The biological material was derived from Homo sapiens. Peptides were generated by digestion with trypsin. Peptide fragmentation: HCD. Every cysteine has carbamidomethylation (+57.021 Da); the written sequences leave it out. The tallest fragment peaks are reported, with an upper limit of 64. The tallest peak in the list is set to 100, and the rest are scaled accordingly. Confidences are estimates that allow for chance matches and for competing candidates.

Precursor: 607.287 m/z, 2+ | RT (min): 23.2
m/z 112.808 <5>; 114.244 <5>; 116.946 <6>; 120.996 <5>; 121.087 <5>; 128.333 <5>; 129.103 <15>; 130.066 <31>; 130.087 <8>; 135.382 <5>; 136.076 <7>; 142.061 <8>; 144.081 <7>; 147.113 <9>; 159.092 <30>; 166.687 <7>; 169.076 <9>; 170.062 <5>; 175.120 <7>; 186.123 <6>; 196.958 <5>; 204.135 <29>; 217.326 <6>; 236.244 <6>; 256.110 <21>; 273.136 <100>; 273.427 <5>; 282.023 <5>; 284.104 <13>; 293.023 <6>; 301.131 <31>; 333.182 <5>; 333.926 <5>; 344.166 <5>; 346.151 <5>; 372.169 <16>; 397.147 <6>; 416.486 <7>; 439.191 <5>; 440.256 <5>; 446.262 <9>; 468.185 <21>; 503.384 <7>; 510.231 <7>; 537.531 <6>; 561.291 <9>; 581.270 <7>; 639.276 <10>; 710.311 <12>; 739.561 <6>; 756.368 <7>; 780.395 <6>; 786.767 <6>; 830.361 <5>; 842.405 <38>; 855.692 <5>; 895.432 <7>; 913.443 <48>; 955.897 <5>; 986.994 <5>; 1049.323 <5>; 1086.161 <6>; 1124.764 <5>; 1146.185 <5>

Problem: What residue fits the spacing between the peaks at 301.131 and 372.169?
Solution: The difference is 71.038, which corresponds to alanine (A), residue mass 71.037.

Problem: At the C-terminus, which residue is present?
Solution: Lysine, i.e. K.

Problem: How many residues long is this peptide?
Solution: A total of 11 residues.

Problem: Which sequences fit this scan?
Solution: NWASGHDLQ[+0.9840]GK (99%)

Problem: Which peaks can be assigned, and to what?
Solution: 147.11 is y1 | 204.14 is y2 | 333.18 is y3 | 446.26 is y4 | 561.29 is y5 | 842.41 is y8 | 913.44 is y9 | 301.13 is b2 | 372.17 is b3 | 129.10 is y1-H2O | 130.09 is y1-NH3 | 186.12 is y2-H2O | 895.43 is y9-H2O | 284.10 is b2-NH3 | 273.14 is a2 | 397.15 is internal SGHD | 159.09 is imm(W)

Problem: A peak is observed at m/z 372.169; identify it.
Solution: What appears at m/z 372.169 is b3, namely the first 3 residues (NWA), charge 1+.

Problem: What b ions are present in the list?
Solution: b2 and b3.

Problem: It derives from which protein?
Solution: NADH dehydrogenase [ubiquinone] 1 alpha subcomplex subunit 7 (NDUFA7, O95182), residues 13 to 23.

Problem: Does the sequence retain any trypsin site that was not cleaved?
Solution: None present.